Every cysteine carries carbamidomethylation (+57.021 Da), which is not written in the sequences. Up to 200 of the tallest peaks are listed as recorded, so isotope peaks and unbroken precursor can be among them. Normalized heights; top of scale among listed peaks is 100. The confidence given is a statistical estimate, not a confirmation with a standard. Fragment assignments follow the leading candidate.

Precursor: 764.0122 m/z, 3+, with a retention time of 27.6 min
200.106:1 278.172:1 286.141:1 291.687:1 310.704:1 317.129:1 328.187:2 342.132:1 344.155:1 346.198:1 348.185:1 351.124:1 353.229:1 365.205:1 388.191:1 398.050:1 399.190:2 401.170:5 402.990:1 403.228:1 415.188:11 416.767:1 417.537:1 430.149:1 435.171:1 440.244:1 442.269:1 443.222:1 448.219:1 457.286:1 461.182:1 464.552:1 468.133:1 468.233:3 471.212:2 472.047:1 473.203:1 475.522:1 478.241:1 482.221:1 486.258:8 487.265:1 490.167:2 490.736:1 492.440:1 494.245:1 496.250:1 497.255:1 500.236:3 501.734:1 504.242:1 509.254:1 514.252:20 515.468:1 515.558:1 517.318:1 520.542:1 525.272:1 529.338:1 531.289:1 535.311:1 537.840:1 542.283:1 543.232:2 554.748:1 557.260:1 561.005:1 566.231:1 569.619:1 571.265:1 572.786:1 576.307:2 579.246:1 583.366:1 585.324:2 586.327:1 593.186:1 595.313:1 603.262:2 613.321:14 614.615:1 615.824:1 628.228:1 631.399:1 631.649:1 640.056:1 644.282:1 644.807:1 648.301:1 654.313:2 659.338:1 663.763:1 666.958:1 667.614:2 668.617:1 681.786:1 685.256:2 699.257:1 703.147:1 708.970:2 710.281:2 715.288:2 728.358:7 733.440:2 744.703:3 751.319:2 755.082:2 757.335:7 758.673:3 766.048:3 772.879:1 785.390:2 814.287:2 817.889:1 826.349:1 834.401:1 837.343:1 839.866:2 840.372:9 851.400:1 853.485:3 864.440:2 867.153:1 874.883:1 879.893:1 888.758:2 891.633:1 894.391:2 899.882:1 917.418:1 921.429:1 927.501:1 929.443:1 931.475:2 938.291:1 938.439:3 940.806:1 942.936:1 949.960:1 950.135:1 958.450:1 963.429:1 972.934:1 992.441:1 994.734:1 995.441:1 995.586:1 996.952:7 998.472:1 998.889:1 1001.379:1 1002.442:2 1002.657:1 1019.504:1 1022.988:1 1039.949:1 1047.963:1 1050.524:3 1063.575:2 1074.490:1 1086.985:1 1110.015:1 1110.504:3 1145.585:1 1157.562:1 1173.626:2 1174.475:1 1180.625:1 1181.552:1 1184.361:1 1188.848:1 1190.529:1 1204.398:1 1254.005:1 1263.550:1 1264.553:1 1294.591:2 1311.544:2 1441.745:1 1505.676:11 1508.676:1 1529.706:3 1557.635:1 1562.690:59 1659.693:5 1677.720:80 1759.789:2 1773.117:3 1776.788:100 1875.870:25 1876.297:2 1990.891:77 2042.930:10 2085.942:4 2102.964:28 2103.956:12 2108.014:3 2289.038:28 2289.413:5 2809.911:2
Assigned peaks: int. IDV = 328.187 | b4+ = 415.188 | y4+ = 457.286 | a5+ = 486.258 | a5+ 13C = 487.265 | b5-H2O+ = 496.250 | b5-H2O+ 13C = 497.255 | b5+ = 514.252 | a6+ = 585.324 | a6+ 13C = 586.327 | b6-H2O+ = 595.313 | b6+ = 613.321 | b7+ = 728.358 | y7+ = 864.440 | y16-H2O++ = 879.893 | y17-H2O++ = 929.443 | y17++ = 938.439 | b18++ = 995.441 | y9+ = 1050.524 | y20++ = 1110.015 | y11+ = 1294.591 | y13+ = 1505.676 | b15+ = 1557.635 | y14+ = 1562.690 | y15-H2O+ = 1659.693 | y15+ = 1677.720 | y16-NH3+ = 1759.789 | y16+ = 1776.788 | y17+ = 1875.870 | y18+ = 1990.891 | y19-H2O+ = 2085.942
Match: ADIDVVDGPNDEGEMFERPGK
Estimated probability: 98%
Mods: none
Molecular formula: C96H148N26O37S
Theoretical neutral mass: 2289.0219 Da
Matched intensity: 60%
Bonds covered: 13 of 20
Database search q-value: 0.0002
Termini: one end was not made by the enzyme

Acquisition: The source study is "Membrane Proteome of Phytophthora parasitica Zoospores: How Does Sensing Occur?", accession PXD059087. Sample source (organism): Phytophthora nicotianae. The study asks which membrane proteins of Phytophthora parasitica zoospores could mediate environmental sensing, and whether they are polarized between flagella and cell body. Flagella and cell bodies were separated by vortexing, enriched for membrane proteins, gel-fractionated into bands and analysed by label-free LC-MS/MS in four biological replicates per fraction. Experimental condition: material: zoospore flagella membrane fraction; time: zoospore stage; medium: V8 liquid medium, then 2% water agar for 7 days, zoospores released in water; extract: membrane-enriched (Mem-PER), SDS-PAGE gel band in-gel tryptic digest. The digesting enzyme was trypsin. Acquisition instrument: timsTOF Pro.